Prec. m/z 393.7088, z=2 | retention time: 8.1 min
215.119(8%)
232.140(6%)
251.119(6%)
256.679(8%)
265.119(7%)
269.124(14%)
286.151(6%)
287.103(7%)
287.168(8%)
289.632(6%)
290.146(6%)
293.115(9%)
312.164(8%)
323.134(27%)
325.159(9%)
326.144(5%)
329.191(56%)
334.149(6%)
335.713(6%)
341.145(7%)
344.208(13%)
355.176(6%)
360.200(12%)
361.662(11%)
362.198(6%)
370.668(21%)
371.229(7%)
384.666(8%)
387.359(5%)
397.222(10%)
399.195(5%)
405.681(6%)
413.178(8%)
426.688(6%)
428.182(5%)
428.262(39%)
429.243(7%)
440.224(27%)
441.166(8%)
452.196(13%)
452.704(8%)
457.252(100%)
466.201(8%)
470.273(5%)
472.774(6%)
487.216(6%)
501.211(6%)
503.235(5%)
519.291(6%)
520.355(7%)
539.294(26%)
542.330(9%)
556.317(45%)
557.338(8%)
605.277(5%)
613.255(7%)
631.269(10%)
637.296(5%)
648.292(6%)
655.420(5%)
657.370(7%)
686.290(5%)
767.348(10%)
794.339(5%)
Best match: ETQVPGR, probability 99%
Monoisotopic mass: 785.4032 Da
Mass error: -0.2 ppm
Source protein: Late embryogenesis abundant protein D-34-like (LOC101515330, A0A1S2XYX3)
Position in protein: 92-98
Taxon: Cicer arietinum
Precursor neutral mass: 785.403 Da
Termini: one end was not made by the enzyme
Fragment assignments: y2+ 232.140; y3+ 329.191; y4+ 428.262; y5+ 556.317; y6+ 657.370; y3-NH3+ 312.164; y5-NH3+ 539.294; b3-H2O+ 341.145

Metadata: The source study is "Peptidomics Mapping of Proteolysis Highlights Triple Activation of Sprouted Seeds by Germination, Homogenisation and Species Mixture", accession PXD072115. Endogenous peptides loaded on EvoTips; EvoSep One 30 samples-per-day method on a C18 Endurance column (15 cm), 44 min gradient; timsTOF Pro positive mode with TIMS and PASEF data-dependent acquisition, m/z 100-1700. Acquisition instrument: timsTOF Pro.